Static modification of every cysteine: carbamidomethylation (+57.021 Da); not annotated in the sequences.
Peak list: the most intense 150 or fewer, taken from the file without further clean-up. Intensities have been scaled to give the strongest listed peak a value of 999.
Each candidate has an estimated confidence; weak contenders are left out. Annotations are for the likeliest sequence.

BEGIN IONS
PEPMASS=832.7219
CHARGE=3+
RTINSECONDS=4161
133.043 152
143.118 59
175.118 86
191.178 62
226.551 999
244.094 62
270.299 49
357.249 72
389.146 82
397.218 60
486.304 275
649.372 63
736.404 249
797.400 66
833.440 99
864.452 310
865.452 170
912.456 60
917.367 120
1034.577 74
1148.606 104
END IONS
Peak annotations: 133.043: C(cam) immonium, 175.118: y1, 244.094: internal-DQ, 389.146: b3, 486.304: y4, 649.372: y5, 736.404: y6, 864.452: y7, 865.452: y7 isotope, 917.367: b8, 1034.577: y9, 1148.606: y10
Top candidate: IDCVDQADLCSANGIQSYPTLR, probability 90%
PTMs: only the fixed ones
Formula: C103H166N30O38S2
Theoretical neutral mass: 2495.1421 Da
Matched intensity: 53%
Bond coverage: 9 of 21
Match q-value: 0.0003
Protein: protein disulfide-isomerase (FOMPIDRAFT_1022334, S8EKF3)
Observed mass: 2495.144 Da

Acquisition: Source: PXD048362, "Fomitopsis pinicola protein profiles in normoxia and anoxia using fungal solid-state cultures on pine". Species: Fomitopsis pinicola. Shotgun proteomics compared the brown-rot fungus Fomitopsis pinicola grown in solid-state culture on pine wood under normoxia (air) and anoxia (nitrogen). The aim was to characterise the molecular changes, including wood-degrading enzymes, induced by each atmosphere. enzyme=trypsin. Spectrometer: Orbitrap Exploris 480.